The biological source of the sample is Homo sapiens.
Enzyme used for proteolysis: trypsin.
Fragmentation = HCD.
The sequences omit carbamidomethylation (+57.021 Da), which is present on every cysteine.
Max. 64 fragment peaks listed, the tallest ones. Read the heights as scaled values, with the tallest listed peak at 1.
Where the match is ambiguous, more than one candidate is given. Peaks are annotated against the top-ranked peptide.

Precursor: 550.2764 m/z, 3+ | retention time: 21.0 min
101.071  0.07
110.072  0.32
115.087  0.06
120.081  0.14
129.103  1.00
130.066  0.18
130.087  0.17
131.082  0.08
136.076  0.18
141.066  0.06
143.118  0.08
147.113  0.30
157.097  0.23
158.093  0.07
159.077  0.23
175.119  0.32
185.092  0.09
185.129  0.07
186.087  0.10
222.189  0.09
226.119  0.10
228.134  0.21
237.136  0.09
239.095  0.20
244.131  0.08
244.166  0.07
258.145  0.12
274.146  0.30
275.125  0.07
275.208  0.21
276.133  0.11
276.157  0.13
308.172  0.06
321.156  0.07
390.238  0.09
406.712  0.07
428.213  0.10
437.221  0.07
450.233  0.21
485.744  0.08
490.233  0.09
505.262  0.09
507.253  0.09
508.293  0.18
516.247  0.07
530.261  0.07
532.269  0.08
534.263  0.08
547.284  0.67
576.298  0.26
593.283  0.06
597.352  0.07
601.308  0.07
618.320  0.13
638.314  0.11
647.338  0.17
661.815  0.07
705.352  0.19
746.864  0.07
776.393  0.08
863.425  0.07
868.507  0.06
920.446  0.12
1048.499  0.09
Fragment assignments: 175.119 = y(1) +R, 450.233 = y(4) +STS, 547.284 = y(5) +P, 274.146 = y(5) 2+, 618.320 = y(6) +A, 705.352 = y(7) +S, 776.393 = y(8) +A, 863.425 = y(9) +S, 920.446 = y(10) +G, 1048.499 = y(11) +Q, 593.283 = y(12) 2+ +H, 661.815 = y(13) 2+ +H, 746.864 = y(15) 2+ +AV, 157.097 = b(1) +(carb)-L, 228.134 = b(2) +A, 437.221 = b(8) 2+, 516.247 = b(10) 2+ +AS, 158.093 = y(1)-NH3, 530.261 = y(5)-NH3, 428.213 = b(8)-H2O 2+, 507.253 = b(10)-H2O 2+, 129.103 = a(1), 131.082 = SA-CO internal, 141.066 = SA-H2O internal, 159.077 = SA internal, 185.092 = PS internal, 186.087 = QG internal, 237.136 = VH internal, 275.125 = HH internal, 308.172 = AVH internal, 101.071 = immonium Q, 110.072 = immonium H
Best match: (carb)-LAVHHQGSASAPSTSR
Assignment confidence: confident, 99%
Formula: C67H109N25O24
Matched intensity: 59%
Species: Homo sapiens